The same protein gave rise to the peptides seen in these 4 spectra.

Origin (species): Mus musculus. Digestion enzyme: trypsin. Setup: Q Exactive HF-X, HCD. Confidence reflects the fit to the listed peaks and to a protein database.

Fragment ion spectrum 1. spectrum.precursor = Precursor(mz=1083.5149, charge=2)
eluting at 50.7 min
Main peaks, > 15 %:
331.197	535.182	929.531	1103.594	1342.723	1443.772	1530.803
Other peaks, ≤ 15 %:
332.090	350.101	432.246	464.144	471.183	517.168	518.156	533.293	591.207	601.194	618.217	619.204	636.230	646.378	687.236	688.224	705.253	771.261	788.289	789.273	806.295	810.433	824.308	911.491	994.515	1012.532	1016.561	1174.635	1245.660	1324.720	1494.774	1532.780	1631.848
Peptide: DSM(+15.99)NATSTPAASSPSVLTTPSK [very strong, 99%]
Peak annotations: {"y14+": 1342.723, "b5+": 535.182, "y16+": 1530.803, "y15+": 1443.772, "y3+": 331.197, "y9+": 929.531, "y11+": 1103.594, "y17+": 1631.848, "y6+": 646.378, "b6+": 636.230, "y12+": 1174.635, "b6-NH3+": 619.204, "y10+": 1016.561, "b6-H2O+": 618.217, "b8-H2O+": 806.295, "y4+": 432.246, "b4+": 464.144, "y5+": 533.293, "b8+": 824.308, "b7-H2O+": 705.253, "b5-NH3+": 518.156, "y14-H2O+": 1324.720, "b5-H2O+": 517.168, "y13+": 1245.660, "b3+": 350.101, "b3-H2O+": 332.090, "b5-CH4SO+": 471.183}

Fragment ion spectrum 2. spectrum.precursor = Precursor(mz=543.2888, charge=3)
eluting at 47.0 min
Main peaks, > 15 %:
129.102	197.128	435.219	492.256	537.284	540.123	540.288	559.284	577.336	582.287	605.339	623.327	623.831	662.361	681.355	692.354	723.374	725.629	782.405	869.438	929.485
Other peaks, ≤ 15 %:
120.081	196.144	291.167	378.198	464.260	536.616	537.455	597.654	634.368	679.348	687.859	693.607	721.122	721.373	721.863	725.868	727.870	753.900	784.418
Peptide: RATYIGPSTVFGSSGK [very strong, 99%]
Peak annotations: {"b6+": 662.361, "y6+": 582.287, "b4+": 492.256, "b5+": 605.339, "y5+": 435.219, "y1-H2O+": 129.102, "y7+": 681.355, "y9+": 869.438, "y8+": 782.405, "b9-H2O+": 929.485, "p-H2O+++": 537.284, "imm(F)": 120.081, "y3+": 291.167, "a4+": 464.260, "y4+": 378.198, "a6+": 634.368}

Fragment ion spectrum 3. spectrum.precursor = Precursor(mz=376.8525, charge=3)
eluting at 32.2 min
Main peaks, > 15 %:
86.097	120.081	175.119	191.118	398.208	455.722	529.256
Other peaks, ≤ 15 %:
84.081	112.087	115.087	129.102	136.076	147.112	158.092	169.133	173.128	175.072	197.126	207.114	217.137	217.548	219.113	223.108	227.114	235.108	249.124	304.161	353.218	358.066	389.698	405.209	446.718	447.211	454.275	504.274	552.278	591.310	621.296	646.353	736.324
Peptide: AFDSRFTER [very strong, 99%]
Peak annotations: {"y6++": 398.208, "imm(F)": 120.081, "y7++": 455.722, "a2+": 191.118, "y8++": 529.256, "y1+": 175.119, "y4+": 552.278, "y7-NH3++": 447.211, "imm(R-NH3)": 112.087, "y2+": 304.161, "y1-NH3+": 158.092, "y3+": 405.209, "y7-H2O++": 446.718, "b2+": 219.113, "internal FT": 249.124, "y6-NH3++": 389.698}

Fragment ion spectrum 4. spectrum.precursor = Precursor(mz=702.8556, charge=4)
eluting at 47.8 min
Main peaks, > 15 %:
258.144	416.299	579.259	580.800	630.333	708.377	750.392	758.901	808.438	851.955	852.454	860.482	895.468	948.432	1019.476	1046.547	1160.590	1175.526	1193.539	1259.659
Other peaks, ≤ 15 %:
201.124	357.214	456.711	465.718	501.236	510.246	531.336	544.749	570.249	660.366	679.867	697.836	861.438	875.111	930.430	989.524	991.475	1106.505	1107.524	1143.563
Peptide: NATTRETSSASSVTGVVNGESLEDIRK [very strong, 99%]
Peak annotations: {"y14++": 758.901, "y13++": 708.377, "y10+": 1160.590, "y9+": 1046.547, "y11++": 630.333, "y11+": 1259.659, "y7+": 860.482, "b12-H2O+": 1175.526, "y17++": 895.468, "b10+": 1019.476, "y3+": 416.299, "y15++": 808.438, "y16++ iso1": 852.454, "internal VTG": 258.144, "b9+": 948.432, "b12+": 1193.539, "y10++": 580.800, "y14-NH3++": 750.392, "y16++": 851.955, "y5+": 660.366, "b10-H2O++": 501.236, "y25+++": 875.111, "b11-H2O++": 544.749, "y12++": 679.867, "y8+": 989.524, "b11+": 1106.505, "b9-H2O++": 465.718, "a10+": 991.475, "y10-NH3+": 1143.563, "b9-H2O+": 930.430, "internal VTGV": 357.214, "internal VT": 201.124, "b10++": 510.246}

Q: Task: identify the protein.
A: Protein HIRA (Hira, Q61666).

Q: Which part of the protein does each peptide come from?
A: RATYIGPSTVFGSSGK (99-114), NATTRETSSASSVTGVVNGESLEDIRK (417-443), DSMNATSTPAASSPSVLTTPSK (536-557), AFDSRFTER (563-571).

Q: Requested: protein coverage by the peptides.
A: Residues covered: 74; residues in the protein: 1015; coverage: 7%.